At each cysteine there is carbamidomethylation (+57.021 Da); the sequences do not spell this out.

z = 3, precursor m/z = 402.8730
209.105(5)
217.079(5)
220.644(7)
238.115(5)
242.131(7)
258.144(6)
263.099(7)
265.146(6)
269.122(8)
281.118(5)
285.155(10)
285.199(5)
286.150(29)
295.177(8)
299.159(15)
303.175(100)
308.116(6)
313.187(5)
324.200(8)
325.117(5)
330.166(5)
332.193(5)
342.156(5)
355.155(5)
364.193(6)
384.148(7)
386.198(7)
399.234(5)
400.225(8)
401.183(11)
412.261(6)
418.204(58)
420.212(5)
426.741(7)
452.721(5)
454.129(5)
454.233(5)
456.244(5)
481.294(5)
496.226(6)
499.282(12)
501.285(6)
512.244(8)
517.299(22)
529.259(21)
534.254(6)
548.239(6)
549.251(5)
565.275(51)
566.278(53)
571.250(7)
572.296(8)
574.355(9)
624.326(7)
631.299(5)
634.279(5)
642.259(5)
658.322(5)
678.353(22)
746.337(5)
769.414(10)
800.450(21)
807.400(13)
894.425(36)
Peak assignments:
303.18  y2
418.20  y3
565.28  y4
678.35  y5
807.40  y6
894.43  y7
313.19  b3
400.23  b4
529.26  b5
452.72  b8²⁺
286.15  y2-NH3
401.18  y3-NH3
548.24  y4-NH3
295.18  b3-H2O
512.24  b5-NH3
624.33  b6-H2O
386.20  b7-H2O²⁺
217.08  internal SE
330.17  internal SEL
Putative peptide: PSKSELFDQR (prob. 99%)
Modifications: none | Chemical formula: C52H83N15O18 | Calculated mass: 1205.6041 Da | Mass error: -5.7 ppm | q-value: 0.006 | From protein: Heme A synthase-mitochondrial ferredoxin fusion protein (etp1, Q10361) | Peptide ends: one end was not made by the enzyme

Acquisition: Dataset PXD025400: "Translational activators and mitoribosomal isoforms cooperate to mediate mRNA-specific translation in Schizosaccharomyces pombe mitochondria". Species: Schizosaccharomyces pombe 927. The study identifies translational activators (Cbp7, Cbp8) and partners controlling Cytb and Cox1 synthesis in fission yeast mitochondria. cMyc-tagged Cbp7, Mrh5 and Ppr4 were immunoprecipitated from mitochondrial extracts, with an untagged wild type as control, and co-purifying proteins were identified by LC-MS/MS. Conditions of this sample: material: mitochondria; extract: anti-cMyc immunoprecipitate. Enzyme: trypsin. The mass spectrometer was timsTOF Pro.